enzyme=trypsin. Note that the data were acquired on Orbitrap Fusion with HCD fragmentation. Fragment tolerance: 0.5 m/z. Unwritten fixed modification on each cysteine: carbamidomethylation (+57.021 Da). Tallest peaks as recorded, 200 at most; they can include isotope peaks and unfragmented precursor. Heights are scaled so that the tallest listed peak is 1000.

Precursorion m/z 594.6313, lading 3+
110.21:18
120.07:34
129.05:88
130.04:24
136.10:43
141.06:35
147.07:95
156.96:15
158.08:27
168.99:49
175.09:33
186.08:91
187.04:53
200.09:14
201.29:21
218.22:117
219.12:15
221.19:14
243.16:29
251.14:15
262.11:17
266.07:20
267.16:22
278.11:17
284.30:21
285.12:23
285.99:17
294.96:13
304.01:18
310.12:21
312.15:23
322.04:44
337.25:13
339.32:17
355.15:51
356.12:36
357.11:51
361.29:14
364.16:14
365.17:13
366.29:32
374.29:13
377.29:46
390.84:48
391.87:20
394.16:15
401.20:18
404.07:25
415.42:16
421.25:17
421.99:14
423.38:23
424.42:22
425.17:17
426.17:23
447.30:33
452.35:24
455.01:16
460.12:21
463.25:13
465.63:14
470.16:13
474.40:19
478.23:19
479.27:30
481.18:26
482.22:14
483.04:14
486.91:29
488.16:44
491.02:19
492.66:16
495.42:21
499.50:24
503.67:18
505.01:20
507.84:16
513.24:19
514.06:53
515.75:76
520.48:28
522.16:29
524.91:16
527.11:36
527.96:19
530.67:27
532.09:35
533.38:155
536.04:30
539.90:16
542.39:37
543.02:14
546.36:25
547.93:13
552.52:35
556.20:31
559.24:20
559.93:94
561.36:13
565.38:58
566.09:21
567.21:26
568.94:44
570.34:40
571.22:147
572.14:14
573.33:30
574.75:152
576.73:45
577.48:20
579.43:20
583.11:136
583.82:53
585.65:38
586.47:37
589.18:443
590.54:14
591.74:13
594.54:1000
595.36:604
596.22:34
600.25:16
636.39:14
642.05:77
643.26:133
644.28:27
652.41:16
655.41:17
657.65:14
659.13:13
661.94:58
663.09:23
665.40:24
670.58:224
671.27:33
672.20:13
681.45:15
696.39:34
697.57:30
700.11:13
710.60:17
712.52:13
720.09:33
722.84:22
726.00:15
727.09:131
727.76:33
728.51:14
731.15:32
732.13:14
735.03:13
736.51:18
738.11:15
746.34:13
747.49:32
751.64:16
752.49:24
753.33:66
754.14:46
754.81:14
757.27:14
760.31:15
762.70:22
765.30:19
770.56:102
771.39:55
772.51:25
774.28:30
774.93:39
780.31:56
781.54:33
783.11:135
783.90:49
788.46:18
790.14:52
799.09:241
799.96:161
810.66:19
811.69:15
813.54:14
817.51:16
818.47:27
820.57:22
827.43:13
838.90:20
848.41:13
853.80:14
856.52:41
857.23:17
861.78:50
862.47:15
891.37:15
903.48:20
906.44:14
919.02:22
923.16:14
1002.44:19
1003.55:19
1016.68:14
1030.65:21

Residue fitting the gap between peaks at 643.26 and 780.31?
Observed 137.05, residue mass 137.06, matched to histidine (H).

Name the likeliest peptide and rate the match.
ANGSLGHDIHHPRGDAK
How sure: near certain, 99%
Not ruled out: none in contention

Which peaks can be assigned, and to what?
y1-H2O at 129.05 | y1 at 147.07 | b2-NH3 at 168.99 | b2 at 186.08 | y2 at 218.22 | b3 at 243.16 | y7^2 at 390.84 | y14^3 at 514.06 | y9^2 at 515.75 | y15^3 at 533.38 | b11^2 at 570.34 | y16^3 at 571.22 | y11^2 at 642.05 | y6 at 643.26 | y6+i at 644.28 | y12^2 at 670.58 | y13^2 at 727.09 | y14^2 at 770.56 | y7 at 780.31 | b15^2 at 783.11 | y15^2 at 799.09 | b10 at 1002.44

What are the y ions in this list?
y1, y2, y6, y7, y9, y11, y12, y13, y14, y15 and y16.

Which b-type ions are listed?
b2, b3, b10, b11 and b15.

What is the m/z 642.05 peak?
mz=642.05; ion=y11^2; description=the last 11 residues (HDIHHPRGDAK), charge 2+